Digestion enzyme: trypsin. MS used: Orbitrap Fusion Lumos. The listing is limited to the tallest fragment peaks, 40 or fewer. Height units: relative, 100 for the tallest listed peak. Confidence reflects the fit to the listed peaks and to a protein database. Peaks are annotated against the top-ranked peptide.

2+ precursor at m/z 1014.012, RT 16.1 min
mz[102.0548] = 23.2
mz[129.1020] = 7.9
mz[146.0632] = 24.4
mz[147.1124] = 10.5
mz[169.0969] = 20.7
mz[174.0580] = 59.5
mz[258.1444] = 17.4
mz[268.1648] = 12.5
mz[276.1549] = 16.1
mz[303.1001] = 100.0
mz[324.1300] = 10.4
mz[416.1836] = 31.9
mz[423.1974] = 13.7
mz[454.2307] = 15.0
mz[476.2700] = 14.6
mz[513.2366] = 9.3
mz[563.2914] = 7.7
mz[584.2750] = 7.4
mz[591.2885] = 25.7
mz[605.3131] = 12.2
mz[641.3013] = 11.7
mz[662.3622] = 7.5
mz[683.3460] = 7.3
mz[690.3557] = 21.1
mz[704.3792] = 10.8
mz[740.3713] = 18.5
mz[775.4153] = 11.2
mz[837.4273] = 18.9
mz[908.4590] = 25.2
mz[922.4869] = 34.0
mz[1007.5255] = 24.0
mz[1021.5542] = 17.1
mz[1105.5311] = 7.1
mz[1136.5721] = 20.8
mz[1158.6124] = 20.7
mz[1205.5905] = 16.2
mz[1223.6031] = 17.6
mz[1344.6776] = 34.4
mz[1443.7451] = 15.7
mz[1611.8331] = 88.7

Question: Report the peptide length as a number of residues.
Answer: It has 18 residues.

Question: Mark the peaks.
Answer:
y_1 147.11
y_2 276.15
y_4 476.27
y_5 605.31
y_6 704.38
y_7 775.42
y_8 922.49
y_9 1021.55
y_10 1158.61
y_12 1344.68
y_13 1443.75
y_15 1611.83
b_1 174.06
b_2 303.10
b_3 416.18
b_4 513.24
b_5 584.28
b_6 683.35
b_10 1105.53
y_1-H2O 129.10
y_2-H2O 258.14
a_1 146.06
internal-PA 169.10
internal-PAV 268.16
internal-GEH 324.13
internal-VGEH 423.20
internal-PAVGE 454.23
internal-PAVGEH 591.29
imm(E) 102.05

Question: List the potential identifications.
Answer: [Acetyl]-MELPAVGEHVFAVESIEK
ID confidence: confident

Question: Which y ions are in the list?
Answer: y1, y2, y4, y5, y6, y7, y8, y9, y10, y12, y13 and y15.

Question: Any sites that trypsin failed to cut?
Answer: There are none.

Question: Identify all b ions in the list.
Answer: b1, b2, b3, b4, b5, b6 and b10.

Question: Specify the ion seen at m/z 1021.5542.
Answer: The ion y_9 accounts for m/z 1021.5542: the last 9 residues (VFAVESIEK), charge 1+.